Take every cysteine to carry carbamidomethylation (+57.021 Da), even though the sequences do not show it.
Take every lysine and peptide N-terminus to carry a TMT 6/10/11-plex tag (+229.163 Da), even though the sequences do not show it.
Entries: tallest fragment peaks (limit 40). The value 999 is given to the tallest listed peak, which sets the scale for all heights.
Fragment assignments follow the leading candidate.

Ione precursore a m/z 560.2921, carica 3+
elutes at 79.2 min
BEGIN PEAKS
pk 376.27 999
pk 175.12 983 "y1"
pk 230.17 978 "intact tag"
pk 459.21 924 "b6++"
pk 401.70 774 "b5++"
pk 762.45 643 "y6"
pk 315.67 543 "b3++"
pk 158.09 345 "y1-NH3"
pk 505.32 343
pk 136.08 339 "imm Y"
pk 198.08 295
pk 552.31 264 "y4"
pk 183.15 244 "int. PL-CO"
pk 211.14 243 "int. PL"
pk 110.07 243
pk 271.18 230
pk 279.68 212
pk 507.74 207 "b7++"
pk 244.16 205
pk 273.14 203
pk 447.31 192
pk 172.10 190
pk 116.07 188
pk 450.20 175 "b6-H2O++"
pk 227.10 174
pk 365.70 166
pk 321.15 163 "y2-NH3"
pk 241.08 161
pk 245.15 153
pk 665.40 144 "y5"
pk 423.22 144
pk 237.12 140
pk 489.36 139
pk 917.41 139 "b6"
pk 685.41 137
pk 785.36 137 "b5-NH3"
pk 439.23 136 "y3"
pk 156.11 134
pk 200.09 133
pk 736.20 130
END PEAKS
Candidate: RQ(+0.98)N(+0.98)GDDPLLTYR
Certainty: very high
Not ruled out: none
Mods: deamidation on Q2 and deamidation on N3
Calculated mass: 1677.8525 Da
Backbone bonds with an ion: 7 of 11
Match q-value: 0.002
Protein's organism: Homo sapiens
Residues the ladder does not order: R1-N3, G4-D5, T10-Y11

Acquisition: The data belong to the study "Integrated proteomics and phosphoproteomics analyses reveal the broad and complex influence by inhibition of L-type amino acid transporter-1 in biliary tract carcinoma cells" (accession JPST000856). Species sampled: Homo sapiens. The sample: strain: HuCCT1; material: biliary tract cancer cells; extract: whole proteome. Digestion: trypsin. Mass spectrometer: Q Exactive.